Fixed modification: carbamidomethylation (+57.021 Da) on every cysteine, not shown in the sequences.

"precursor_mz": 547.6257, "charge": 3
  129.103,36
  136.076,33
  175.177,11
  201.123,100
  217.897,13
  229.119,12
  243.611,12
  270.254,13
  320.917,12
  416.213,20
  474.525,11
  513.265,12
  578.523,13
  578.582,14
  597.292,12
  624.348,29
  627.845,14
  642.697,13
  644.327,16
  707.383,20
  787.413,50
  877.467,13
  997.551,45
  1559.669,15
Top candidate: DLSAKEPLYGKRTY (0.90)
Mods: none; Formula: C74H117N19O23; Precursor error: -1.0 ppm; Matched intensity: 59%; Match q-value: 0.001; Protein: Tight junction protein ZO-1-like isoform X1 (LOC113499368, A0A7E5W4N3)
Annotation: 624.348 is y5 | 787.413 is y6 | 997.551 is y8 | 627.845 is y10++ | 229.119 is b2 | 644.327 is b6 | 201.123 is a2 | 416.213 is internal SAKE | 136.076 is imm Y

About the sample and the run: The biological source of the sample is Trichoplusia ni. Sample conditions: strain: High Five cells; material: purified recombinant human UBR4/KCMF1/CALM1 complex with copurified insect proteins; extract: HisTrap affinity and size-exclusion purification. Enzyme: Asp-N. Note that the data were acquired on Orbitrap Exploris 480 with HCD fragmentation.